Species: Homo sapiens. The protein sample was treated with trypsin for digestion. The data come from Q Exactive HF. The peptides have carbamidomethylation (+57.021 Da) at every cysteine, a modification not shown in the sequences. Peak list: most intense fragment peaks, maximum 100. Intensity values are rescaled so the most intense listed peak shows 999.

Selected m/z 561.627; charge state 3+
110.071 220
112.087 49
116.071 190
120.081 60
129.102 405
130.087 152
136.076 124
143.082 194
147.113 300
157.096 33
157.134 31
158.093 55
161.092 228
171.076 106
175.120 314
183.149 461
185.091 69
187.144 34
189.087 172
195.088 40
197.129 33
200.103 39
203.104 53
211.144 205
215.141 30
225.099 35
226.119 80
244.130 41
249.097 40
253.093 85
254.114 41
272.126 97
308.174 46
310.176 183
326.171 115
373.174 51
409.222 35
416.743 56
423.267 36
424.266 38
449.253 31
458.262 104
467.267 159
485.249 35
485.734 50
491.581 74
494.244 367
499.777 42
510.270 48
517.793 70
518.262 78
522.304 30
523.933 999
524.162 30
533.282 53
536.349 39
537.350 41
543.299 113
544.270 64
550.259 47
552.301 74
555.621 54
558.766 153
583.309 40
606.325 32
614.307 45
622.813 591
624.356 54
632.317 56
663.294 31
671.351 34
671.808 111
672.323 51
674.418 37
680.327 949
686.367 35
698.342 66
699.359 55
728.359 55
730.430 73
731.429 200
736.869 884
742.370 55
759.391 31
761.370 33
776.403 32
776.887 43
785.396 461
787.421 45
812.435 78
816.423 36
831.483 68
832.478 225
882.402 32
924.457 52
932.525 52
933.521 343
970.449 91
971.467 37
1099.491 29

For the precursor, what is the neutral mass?
Multiplying (m/z − 1.00728) by 3 gives a neutral mass of 1681.859 Da.

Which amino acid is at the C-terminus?
Arginine, R.

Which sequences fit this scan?
LPLDKEPARECAQR
Reliability: confident
Lower-ranked matches: none

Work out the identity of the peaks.
112.087 -> imm(R-NH3), 158.093 -> y1-NH3, 175.120 -> y1, 183.149 -> a2, 200.103 -> int(AQ), 211.144 -> b2, 244.130 -> int(DK), 326.171 -> int(PLD), 373.174 -> int(DKE), 485.734 -> y8-NH3²⁺, 491.581 -> y12³⁺, 494.244 -> y8²⁺, 523.933 -> y13³⁺, 555.621 -> precursor-H2O³⁺, 558.766 -> y9²⁺, 583.309 -> int(PLDKE), 622.813 -> y10²⁺, 663.294 -> y5, 671.808 -> y11-NH3²⁺, 680.327 -> y11²⁺, 728.359 -> y12-NH3²⁺, 736.869 -> y12²⁺, 776.887 -> y13-NH3²⁺, 785.396 -> y13²⁺, 970.449 -> y8-NH3, 1099.491 -> y9-NH3